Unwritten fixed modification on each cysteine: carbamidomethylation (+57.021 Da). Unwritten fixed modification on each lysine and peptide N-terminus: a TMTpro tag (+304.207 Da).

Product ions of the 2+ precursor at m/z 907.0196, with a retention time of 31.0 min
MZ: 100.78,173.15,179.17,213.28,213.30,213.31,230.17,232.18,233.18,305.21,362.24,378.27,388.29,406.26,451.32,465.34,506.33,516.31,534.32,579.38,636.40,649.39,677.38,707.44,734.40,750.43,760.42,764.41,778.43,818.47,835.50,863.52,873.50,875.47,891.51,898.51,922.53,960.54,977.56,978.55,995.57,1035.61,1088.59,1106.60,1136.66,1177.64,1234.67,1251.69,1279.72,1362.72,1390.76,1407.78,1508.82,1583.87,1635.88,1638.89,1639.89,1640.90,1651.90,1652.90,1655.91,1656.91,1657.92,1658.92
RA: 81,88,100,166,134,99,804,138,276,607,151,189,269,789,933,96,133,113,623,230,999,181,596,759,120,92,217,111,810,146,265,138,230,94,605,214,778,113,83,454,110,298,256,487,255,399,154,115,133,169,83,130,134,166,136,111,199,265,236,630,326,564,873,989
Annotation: {"y1+": 451.32, "y2+": 579.38, "y3+": 636.40, "y4+": 707.44, "y5+": 835.50, "y6+": 922.53, "y7+": 1035.61, "y8+": 1136.66, "y9+": 1279.72, "y10+": 1407.78, "b1+": 406.26, "b2+": 534.32, "b3+": 677.38, "b4+": 778.43, "b5+": 891.51, "b6+": 978.55, "b7+": 1106.60, "b8+": 1177.64, "b9+": 1234.67, "b10+": 1362.72, "y5-NH3+": 818.47, "y10-NH3+": 1390.76, "b2-H2O+": 516.31, "b4-H2O+": 760.42, "b5-H2O+": 873.50, "b6-H2O+": 960.54, "b7-H2O+": 1088.59, "a1+": 378.27, "a2+": 506.33, "a3+": 649.39, "a4+": 750.43, "a5+": 863.52, "prec-NH3++": 898.51, "whole tag": 305.21}
Interpretation: TQE[Methyl]TLSQAGQK
How sure: 0.90
Modifications: methylation on E3
Molecular formula: C65[13C]14H135N17[15N]4O26
Matched intensity: 62%
Bond coverage: 10 of 10
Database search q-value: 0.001
Precursor neutral mass: 1812.025 Da
Order not fixed by the main ion series: none

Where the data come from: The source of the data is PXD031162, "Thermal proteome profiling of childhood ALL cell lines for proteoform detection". The origin of the sample is Homo sapiens. Cells heated 3 min at 8 temperatures (41–63 °C), freeze-thaw lysis, soluble fraction digested with Lys-C/trypsin, TMTpro 16-plex labeled (two cell lines per set), HiRIEF fractionation (pI 3-10), nanoLC C18 on Q Exactive HF, DDA top5 HCD. The sample: material: cells; health: childhood B cell precursor acute lymphoblastic leukemia; extract: soluble protein after heat treatment; fraction: 56. For digestion, trypsin was used. Fragment spectra were generated by HCD and measured on Q Exactive HF.